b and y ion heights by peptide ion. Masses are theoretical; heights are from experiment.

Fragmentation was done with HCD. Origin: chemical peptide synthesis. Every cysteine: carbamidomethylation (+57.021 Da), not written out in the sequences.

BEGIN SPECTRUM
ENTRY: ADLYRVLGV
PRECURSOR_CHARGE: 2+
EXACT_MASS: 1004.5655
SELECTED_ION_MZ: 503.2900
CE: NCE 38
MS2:
mz 706.425 abund 100 [y6]
mz 819.509 abund 61 [y7]
mz 619.320 abund 55 [b5]
mz 175.108 abund 38 [y2]
mz 543.361 abund 34 [y5]
mz 118.086 abund 27 [y1]
mz 187.071 abund 25 [b2]
mz 718.388 abund 23 [b6]
mz 934.536 abund 22 [y8]
mz 831.472 abund 11 [b7]
mz 888.494 abund 10 [b8]
mz 300.155 abund 8 [b3]
mz 288.192 abund 4 [y3]
mz 310.164 abund 3 [b5++]
mz 463.219 abund 2 [b4]
mz 387.260 abund 1 [y4]
mz 410.258 abund 1 [y7++]
END SPECTRUM

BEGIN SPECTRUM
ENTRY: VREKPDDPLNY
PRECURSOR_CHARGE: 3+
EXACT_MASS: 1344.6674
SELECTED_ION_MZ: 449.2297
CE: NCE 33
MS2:
mz 420.714 abund 100 [b7++]
mz 469.241 abund 80 [b8++]
mz 182.081 abund 74 [y1]
mz 840.421 abund 47 [b7]
mz 363.201 abund 45 [b6++]
mz 725.394 abund 31 [b6]
mz 525.783 abund 25 [b9++]
mz 513.314 abund 13 [b4]
mz 582.804 abund 10 [b10++]
mz 385.219 abund 8 [b3]
mz 296.124 abund 5 [y2]
mz 256.177 abund 3 [b2]
END SPECTRUM

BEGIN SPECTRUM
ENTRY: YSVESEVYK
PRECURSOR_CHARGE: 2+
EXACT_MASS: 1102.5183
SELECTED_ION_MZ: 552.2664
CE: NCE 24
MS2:
mz 853.430 abund 100 [y7]
mz 251.103 abund 92 [b2]
mz 754.362 abund 73 [y6]
mz 940.462 abund 58 [y8]
mz 625.319 abund 39 [y5]
mz 427.219 abund 26 [y7++]
mz 310.176 abund 13 [y2]
mz 147.113 abund 13 [y1]
mz 538.287 abund 11 [y4]
mz 479.214 abund 11 [b4]
mz 350.171 abund 7 [b3]
mz 470.735 abund 5 [y8++]
mz 794.357 abund 3 [b7]
END SPECTRUM

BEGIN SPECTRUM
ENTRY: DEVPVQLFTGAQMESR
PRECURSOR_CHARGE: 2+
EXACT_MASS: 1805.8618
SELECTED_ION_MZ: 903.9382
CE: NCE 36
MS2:
mz 1026.467 abund 100 [y9]
mz 245.077 abund 80 [b2]
mz 879.399 abund 77 [y8]
mz 1139.551 abund 62 [y10]
mz 778.351 abund 51 [y7]
mz 1267.610 abund 42 [y11]
mz 1463.731 abund 38 [y13]
mz 262.151 abund 34 [y2]
mz 175.119 abund 18 [y1]
mz 1366.678 abund 12 [y12]
mz 522.234 abund 12 [y4]
mz 650.293 abund 11 [y5]
mz 344.145 abund 9 [b3]
mz 721.330 abund 9 [y6]
mz 441.198 abund 8 [b4]
mz 391.194 abund 5 [y3]
END SPECTRUM

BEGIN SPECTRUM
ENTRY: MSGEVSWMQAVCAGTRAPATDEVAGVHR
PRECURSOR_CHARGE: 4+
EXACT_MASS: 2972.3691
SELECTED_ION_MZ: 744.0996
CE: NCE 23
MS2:
mz 884.431 abund 100 [y17++]
mz 969.484 abund 50 [y19++]
mz 933.966 abund 48 [y18++]
mz 824.062 abund 45 [y23+++]
mz 795.051 abund 43 [y22+++]
mz 733.025 abund 42 [y21+++]
mz 804.416 abund 38 [y16++]
mz 1033.513 abund 37 [y20++]
mz 539.305 abund 31 [y5]
mz 768.898 abund 30 [y15++]
mz 468.268 abund 30 [y4]
mz 857.085 abund 28 [y24+++]
mz 1099.034 abund 23 [y21++]
mz 689.345 abund 22 [y20+++]
mz 405.144 abund 22 [b4]
mz 504.212 abund 21 [b5]
mz 919.106 abund 20 [y26+++]
mz 900.099 abund 19 [y25+++]
mz 882.443 abund 19 [y8]
mz 175.119 abund 19 [y1]
mz 589.957 abund 19 [y17+++]
mz 948.117 abund 15 [y27+++]
mz 646.659 abund 14 [y19+++]
mz 219.080 abund 14 [b2]
mz 777.324 abund 13 [b7]
mz 312.178 abund 11 [y2]
mz 638.373 abund 10 [y6]
mz 622.979 abund 9 [y18+++]
mz 270.156 abund 9 [y5++]
mz 1151.580 abund 8 [y11]
mz 319.690 abund 8 [y6++]
mz 611.812 abund 8 [y12++]
mz 1218.043 abund 6 [b23++]
END SPECTRUM